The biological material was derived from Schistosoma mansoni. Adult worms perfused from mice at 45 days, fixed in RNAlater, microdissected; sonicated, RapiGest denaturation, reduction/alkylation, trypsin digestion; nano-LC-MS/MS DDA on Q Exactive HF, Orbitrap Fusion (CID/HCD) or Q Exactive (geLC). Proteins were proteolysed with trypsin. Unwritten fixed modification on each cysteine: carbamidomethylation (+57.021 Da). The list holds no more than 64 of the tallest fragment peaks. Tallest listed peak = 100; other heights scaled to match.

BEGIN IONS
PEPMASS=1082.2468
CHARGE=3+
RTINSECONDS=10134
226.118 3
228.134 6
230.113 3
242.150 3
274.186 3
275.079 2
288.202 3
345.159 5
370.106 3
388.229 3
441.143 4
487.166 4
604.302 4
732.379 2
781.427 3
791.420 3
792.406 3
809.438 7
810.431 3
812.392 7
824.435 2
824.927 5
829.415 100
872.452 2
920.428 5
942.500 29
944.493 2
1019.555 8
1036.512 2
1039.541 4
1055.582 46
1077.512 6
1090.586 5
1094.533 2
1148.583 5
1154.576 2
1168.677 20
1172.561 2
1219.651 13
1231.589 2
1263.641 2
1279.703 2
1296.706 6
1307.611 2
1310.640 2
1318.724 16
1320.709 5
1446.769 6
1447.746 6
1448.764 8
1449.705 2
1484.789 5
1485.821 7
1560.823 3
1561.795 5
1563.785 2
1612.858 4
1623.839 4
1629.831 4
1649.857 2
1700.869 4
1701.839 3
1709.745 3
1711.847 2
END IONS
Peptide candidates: {"AICILTHPIAEVQNSLSTQIIIPQSEVNR": "99%"}
Calculated monoisotopic mass: 3243.7285 Da | Precursor mass error: -3.1 ppm | Bonds covered: 17 of 28 | Source protein: Rab GDP dissociation inhibitor (G4VC26) | Position in protein: 304-332 | Taxon: Schistosoma mansoni | Measured neutral mass: 3243.719 Da
Fragment matches: y7+ (829.415) | y9+ (1055.582) | y8+ (942.500) | y10+ (1168.677) | b12+ (1318.724) | b11+ (1219.651) | b9+ (1019.555) | y7-NH3+ (812.392) | b7+ (809.438) | b13+ (1446.769) | y11+ (1296.706) | internal VQ (228.134) | b3+ (345.159) | b10+ (1090.586) | y13+ (1484.789) | y5+ (604.302) | b15-H2O+ (1629.831) | internal PQ (226.118) | internal TQ (230.113) | internal QI (242.150) | b7-H2O+ (791.420) | b14+ (1560.823) | y3+ (388.229) | b16-NH3++ (872.452) | y11-NH3+ (1279.703) | b15++ (824.435)